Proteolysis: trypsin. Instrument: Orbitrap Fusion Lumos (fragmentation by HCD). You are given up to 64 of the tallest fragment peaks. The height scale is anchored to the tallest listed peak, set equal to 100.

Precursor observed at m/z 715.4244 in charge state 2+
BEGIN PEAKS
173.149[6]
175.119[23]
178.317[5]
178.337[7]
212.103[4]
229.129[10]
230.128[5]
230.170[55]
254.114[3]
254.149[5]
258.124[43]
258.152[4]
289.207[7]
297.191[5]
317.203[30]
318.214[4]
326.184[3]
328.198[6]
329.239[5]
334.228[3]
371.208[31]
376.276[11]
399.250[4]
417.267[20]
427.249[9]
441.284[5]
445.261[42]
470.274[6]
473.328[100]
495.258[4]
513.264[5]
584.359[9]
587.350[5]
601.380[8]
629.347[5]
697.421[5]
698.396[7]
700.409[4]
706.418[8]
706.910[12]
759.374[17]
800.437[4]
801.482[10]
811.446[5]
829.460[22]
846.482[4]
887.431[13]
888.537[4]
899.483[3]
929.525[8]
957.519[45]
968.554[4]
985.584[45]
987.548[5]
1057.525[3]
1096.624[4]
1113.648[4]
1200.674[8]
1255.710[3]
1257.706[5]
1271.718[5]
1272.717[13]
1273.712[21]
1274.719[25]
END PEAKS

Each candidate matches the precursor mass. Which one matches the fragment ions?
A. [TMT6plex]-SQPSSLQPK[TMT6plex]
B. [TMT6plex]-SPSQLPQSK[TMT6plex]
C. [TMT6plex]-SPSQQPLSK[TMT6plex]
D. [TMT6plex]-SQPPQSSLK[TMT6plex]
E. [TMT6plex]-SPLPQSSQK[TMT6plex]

The answer is A.

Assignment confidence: near certain, 99%
Fragment matches: 376.276: y1, 473.328: y2, 888.537: y6, 985.584: y7, 1113.648: y8, 317.203: b1, 445.261: b2, 629.347: b4, 829.460: b6, 957.519: b7, 584.359: y3-NH3, 968.554: y7-NH3, 1096.624: y8-NH3, 427.249: b2-H2O, 811.446: b6-H2O, 289.207: a1, 417.267: a2, 929.525: a7, 706.418: p-H2O++, 706.910: p-NH3++, 513.264: int PSSLQ, 230.170: whole tag